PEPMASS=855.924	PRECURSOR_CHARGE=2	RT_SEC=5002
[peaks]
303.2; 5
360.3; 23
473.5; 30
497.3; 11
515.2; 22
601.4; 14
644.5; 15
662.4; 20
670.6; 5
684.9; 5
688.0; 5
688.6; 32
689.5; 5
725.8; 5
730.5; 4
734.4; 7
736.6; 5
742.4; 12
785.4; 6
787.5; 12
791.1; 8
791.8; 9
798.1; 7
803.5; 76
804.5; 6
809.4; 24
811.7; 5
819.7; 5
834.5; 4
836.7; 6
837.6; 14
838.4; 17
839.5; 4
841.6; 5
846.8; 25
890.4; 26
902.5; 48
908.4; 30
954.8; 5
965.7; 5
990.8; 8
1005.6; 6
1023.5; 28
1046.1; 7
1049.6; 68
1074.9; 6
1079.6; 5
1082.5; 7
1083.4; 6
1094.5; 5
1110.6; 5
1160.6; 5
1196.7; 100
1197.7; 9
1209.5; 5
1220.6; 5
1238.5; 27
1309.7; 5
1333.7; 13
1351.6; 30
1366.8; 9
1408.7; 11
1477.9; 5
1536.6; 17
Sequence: AGDTGIFFVDSQLGQR
Match probability: 99%
Mods: none; Elemental formula: C75H115N21O25; Matched intensity: 79%; Bond coverage: 13 of 15
What each peak is: 1196.7 y10, 803.5 y7, 1049.6 y9, 902.5 y8, 688.6 y6, 1351.6 b13, 908.4 b9, 473.5 y4, 1023.5 b10, 1238.5 b12, 890.4 b9-H2O, 846.8 p-H2O²⁺, 809.4 b8, 360.3 y3, 515.2 b6, 662.4 b7, 1536.6 b15, 644.5 b7-H2O, 601.4 y5, 1333.7 b13-H2O, 1408.7 b14, 497.3 b6-H2O, 1197.7 y10 iso1, 1366.8 y12, 1082.5 a11, 734.4 y13²⁺, 1005.6 b10-H2O, 804.5 y7 iso1, 785.4 y7-H2O, 1220.6 b12-H2O, 303.2 y2, 1309.7 y11, 689.5 y6 iso1, 1110.6 b11

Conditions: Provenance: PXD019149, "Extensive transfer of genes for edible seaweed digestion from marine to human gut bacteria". The sample was sourced from Bacteroides thetaiotaomicron. The sample: strain: 3731. Cleaved with trypsin. Instrument: LTQ Orbitrap Classic; fragmentation: CID. Low-resolution MS/MS; allow 0.5 m/z on fragment masses.